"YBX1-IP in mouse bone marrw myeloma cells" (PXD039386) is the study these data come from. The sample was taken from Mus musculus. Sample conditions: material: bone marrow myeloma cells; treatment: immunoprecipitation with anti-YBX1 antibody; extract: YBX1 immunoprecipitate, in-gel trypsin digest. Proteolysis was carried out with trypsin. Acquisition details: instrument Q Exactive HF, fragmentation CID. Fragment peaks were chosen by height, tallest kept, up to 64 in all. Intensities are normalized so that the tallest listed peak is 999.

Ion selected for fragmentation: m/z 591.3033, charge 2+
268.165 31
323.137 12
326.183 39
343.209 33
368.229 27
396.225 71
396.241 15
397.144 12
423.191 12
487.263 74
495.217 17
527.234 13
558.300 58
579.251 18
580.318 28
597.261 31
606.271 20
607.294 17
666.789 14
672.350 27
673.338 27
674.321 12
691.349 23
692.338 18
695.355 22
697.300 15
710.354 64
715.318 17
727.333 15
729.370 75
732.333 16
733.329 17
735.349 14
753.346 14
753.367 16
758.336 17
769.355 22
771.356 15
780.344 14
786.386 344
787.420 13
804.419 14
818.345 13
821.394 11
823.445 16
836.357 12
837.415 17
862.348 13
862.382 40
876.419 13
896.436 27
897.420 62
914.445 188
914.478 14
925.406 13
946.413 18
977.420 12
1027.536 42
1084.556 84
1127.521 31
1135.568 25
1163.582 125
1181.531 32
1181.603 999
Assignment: PGLQGGNAGSPAR - 99%
PTMs: none; Formula: C48H80N18O17; Monoisotopic mass: 1180.5949 Da; Precursor mass error: -2.4 ppm; Bonds covered: 9 of 12; Source protein: Filamin-A (Flna, Q8BTM8); Location: 1075-1087; Peptide ends: one end was not made by the enzyme; Residues the ladder does not order: G9-S10, P11-R13
Explained peaks: 268.165 b3 | 326.183 y3-NH3 | 343.209 y3 | 368.229 a4 | 396.225 b4 | 487.263 y5 | 558.300 y6 | 607.294 b7-NH3 | 672.350 y7 | 695.355 b8 | 729.370 y8 | 735.349 b9-NH3 | 769.355 y9-NH3 | 786.386 y9 | 821.394 b10-H2O | 896.436 y10-H2O | 897.420 y10-NH3 | 914.445 y10 | 1027.536 y11 | 1084.556 y12 | 1181.603 parent